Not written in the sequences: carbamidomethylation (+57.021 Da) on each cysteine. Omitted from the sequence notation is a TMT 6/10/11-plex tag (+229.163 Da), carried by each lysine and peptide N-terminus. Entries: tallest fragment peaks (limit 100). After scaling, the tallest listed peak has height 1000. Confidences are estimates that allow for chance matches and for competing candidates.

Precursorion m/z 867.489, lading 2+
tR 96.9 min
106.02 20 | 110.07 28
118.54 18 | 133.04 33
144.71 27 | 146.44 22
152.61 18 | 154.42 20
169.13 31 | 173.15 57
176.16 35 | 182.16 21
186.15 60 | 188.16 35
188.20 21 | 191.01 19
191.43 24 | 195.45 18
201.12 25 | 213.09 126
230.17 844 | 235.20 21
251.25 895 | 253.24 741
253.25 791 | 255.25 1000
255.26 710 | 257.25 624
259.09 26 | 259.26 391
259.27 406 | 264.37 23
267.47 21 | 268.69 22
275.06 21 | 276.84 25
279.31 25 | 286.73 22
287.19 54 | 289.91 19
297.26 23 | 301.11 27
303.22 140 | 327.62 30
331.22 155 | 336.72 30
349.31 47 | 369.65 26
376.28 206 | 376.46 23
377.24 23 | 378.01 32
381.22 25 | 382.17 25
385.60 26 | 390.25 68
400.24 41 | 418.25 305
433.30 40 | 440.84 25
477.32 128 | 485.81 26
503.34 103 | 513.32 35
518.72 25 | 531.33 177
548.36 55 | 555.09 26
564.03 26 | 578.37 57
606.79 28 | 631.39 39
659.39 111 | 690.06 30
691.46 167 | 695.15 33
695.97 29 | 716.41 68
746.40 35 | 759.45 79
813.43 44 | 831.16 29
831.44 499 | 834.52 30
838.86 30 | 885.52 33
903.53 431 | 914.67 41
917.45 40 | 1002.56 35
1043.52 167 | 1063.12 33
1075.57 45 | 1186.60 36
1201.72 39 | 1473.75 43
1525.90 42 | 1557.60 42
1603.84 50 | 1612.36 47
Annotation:
376.28 → y1 +K
477.32 → y2 +T
578.37 → y3 +T
691.46 → y4 +L
903.53 → y6 +PD
1075.57 → y8 +GD
331.22 → b1 +T
418.25 → b2 +S
531.33 → b3 +L
659.39 → b4 +Q
716.41 → b5 +G
831.44 → b6 +D
1043.52 → b8 +PD
885.52 → y6-18
1186.60 → y9-17
400.24 → b2-18
513.32 → b3-18
813.43 → b6-18
303.22 → a1
390.25 → a2
503.34 → a3
631.39 → a4
301.11 → int. QGD
230.17 → tag ion
Possible peptides:
  TSLQGDPDLTTK: 0.99
Formula: C69[13C]8H130N16[15N]2O26
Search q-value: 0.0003
Taxon: Mytilus galloprovincialis
Neutral mass: 1732.963 Da
Order not shown by the fragments: P7-D8

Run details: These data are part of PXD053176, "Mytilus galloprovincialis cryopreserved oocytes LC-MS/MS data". The sample analysed here came from Mytilus galloprovincialis. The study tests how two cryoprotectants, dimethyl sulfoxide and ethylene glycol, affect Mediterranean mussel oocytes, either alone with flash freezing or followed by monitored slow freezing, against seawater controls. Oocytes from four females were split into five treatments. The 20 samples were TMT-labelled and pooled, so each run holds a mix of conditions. Experimental condition: material: oocytes; multiplexed conditions: seawater control, DMSO 1.5 M, ethylene glycol 1.5 M, each cryoprotectant with flash freezing or monitored slow freezing; fraction: 4. Proteolytic enzyme: trypsin. Analysis was carried out on LTQ Orbitrap Elite.